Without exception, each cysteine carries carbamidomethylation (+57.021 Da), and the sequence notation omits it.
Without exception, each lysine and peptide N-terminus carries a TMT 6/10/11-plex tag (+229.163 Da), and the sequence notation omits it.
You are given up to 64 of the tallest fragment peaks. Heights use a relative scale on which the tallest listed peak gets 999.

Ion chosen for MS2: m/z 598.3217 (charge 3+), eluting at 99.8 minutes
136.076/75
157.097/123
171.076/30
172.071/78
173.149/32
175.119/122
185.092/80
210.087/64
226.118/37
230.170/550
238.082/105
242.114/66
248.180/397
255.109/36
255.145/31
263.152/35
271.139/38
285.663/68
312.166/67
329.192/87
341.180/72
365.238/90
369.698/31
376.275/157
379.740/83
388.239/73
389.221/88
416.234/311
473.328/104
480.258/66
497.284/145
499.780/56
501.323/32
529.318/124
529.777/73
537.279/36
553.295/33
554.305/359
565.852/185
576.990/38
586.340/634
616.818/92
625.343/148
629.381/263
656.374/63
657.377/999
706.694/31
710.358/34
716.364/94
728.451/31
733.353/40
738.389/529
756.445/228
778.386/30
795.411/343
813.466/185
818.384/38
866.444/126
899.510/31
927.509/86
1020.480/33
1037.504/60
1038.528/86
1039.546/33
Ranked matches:
1) GEIGAVGNAGP[Oxidation]AGPAGPR (probable, 90%)
Modified residues: oxidation on P11; Precursor error: +0.1 ppm; Matched intensity: 73%; Cleavages seen: 14 of 17; From protein: Collagen alpha-2(I) chain (COL1A2, P08123)
Explained peaks: 175.119 -> y(1), 329.192 -> y(3), 497.284 -> y(5), 554.305 -> y(6), 625.343 -> y(7), 738.389 -> y(8), 369.698 -> y(8)++, 795.411 -> y(9), 866.444 -> y(10), 1037.504 -> y(12), 416.234 -> b(2), 529.318 -> b(3), 586.340 -> b(4), 657.377 -> b(5), 756.445 -> b(6), 813.466 -> b(7), 927.509 -> b(8), 255.145 -> y(2)-NH3, 312.166 -> y(3)-NH3, 480.258 -> y(5)-NH3, 537.279 -> y(6)-NH3, 778.386 -> y(9)-NH3, 1020.480 -> y(12)-NH3, 388.239 -> a(2), 501.323 -> a(3), 629.381 -> a(5), 728.451 -> a(6), 899.510 -> a(8), 157.097 -> int(VG), 171.076 -> int(GP[Oxidation]), 172.071 -> int(GN), 185.092 -> int(P[Oxidation]A), 226.118 -> int(AGP), 242.114 -> int(AGP[Oxidation]), 271.139 -> int(VGN), 230.170 -> whole tag

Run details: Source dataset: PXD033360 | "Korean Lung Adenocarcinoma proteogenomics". Sample organism: Homo sapiens. Experimental condition: material: lung tissue; clinical group: never-smoker lung adenocarcinoma without EGFR or ALK alteration; extract: tryptic peptides, high-pH reversed-phase fraction, global proteome; fraction: 3. Proteolytic enzyme: trypsin. Tandem mass spectra were obtained on Q Exactive by means of HCD fragmentation.